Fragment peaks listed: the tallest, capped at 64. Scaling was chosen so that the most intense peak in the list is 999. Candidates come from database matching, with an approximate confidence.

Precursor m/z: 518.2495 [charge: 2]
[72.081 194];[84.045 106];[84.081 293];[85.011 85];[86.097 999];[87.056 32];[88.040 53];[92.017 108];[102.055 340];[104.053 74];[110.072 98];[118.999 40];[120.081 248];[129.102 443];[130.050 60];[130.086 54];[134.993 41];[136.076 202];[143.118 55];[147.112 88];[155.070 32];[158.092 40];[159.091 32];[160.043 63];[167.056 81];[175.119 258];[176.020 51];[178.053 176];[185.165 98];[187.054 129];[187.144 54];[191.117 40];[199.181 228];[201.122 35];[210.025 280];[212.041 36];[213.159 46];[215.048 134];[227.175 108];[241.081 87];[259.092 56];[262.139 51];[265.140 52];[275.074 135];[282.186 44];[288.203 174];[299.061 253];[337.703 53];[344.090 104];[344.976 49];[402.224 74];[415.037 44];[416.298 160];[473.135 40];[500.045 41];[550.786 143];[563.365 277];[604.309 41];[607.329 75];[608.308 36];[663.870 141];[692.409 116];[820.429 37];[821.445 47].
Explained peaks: 175.119 = y1+ +R, 288.203 = y2+ +L, 416.298 = y3+ +K, 563.365 = y4+ +F, 282.186 = y4++, 692.409 = y5+ +E, 821.445 = y6+ +E, 215.048 = b2+ +C[Pyro-carbamidomethyl]A, 344.090 = b3+ +E, 473.135 = b4+ +E, 158.092 = y1-NH3+, 337.703 = y5-H2O++, 402.224 = y6-H2O++, 187.054 = a2+, 84.045 = imm E-H2O, 84.081 = imm K-NH3, 86.097 = imm L/I, 102.055 = imm E, 120.081 = imm F
Sequence: C[Pyro-carbamidomethyl]AEEFKLR, 75% or none of these, 25%

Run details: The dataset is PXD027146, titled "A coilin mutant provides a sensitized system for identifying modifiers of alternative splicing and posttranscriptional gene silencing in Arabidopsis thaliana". Taxon: Arabidopsis thaliana. Recorded for this sample: strain: Col-0; material: seedlings; time: 2 weeks old. Proteins were proteolysed with trypsin. MS/MS on Q Exactive, fragmentation by HCD.